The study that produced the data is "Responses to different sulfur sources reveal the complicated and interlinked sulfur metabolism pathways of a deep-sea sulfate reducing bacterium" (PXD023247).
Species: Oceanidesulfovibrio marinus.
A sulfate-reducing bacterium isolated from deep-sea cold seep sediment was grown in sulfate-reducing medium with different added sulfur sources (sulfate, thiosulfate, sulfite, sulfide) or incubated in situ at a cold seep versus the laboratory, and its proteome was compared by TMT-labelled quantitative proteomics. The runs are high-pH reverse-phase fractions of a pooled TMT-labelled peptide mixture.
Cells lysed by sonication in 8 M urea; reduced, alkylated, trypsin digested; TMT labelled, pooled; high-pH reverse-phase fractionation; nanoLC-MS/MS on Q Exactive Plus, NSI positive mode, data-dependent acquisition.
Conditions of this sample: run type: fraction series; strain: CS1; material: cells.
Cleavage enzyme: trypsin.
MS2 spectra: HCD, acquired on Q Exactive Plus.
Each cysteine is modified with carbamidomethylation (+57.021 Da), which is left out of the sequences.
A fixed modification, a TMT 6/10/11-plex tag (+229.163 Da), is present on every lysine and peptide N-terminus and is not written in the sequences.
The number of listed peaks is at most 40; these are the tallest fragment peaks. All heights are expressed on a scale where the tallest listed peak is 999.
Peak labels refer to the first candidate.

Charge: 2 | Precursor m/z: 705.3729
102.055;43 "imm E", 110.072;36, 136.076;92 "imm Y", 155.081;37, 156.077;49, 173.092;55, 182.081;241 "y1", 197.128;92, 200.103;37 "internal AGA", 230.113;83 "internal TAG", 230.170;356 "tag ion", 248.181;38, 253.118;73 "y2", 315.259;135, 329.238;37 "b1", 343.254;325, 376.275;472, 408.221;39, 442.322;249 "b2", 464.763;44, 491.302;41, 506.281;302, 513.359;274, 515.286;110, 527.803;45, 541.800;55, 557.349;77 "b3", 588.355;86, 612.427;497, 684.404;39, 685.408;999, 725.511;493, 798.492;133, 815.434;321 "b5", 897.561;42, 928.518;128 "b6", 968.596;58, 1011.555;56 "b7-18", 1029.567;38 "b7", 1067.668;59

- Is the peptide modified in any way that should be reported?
  No.

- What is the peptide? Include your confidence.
  VIDEELTAGAY
Estimated confidence: secure

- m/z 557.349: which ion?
  Identity of m/z 557.349: b3 - the first 3 residues (VID), charge 1+.